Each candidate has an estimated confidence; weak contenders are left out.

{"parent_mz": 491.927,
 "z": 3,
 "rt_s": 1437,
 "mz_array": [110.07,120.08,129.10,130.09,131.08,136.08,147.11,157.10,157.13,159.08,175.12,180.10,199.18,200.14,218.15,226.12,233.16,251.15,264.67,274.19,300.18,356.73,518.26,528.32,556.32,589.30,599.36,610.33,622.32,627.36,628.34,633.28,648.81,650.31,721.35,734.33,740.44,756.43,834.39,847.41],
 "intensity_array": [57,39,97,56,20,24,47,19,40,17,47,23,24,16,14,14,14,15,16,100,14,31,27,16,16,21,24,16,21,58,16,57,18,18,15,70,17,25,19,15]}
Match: KRDGVALTDEDVR
Reliability: 99%
Mods: none
Chemical formula: C60H104N20O23
Theoretical neutral mass: 1472.7583 Da
Intensity explained: 38%
Cleavages seen: 7 of 12
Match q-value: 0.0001
Source protein: Thymidine phosphorylase (TYMP, A0A671W9R7)
Residues: 45-57
Species: Sparus aurata
Order taken from the database: K1-V5, E10-D11
Peak annotations: 175.12 y1; 274.19 y2; 518.26 y4; 528.32 a5; 556.32 b5; 599.36 a6; 610.33 b6-NH3; 627.36 b6; 633.28 y5; 734.33 y6; 740.44 b7; 847.41 y7

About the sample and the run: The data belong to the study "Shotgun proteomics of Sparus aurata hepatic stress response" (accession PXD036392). The sample derives from Sparus aurata. Experimental condition: material: liver; trial: hypoxia; time: 48 h. Proteins were cut into peptides with trypsin. Analysis was carried out on Q Exactive.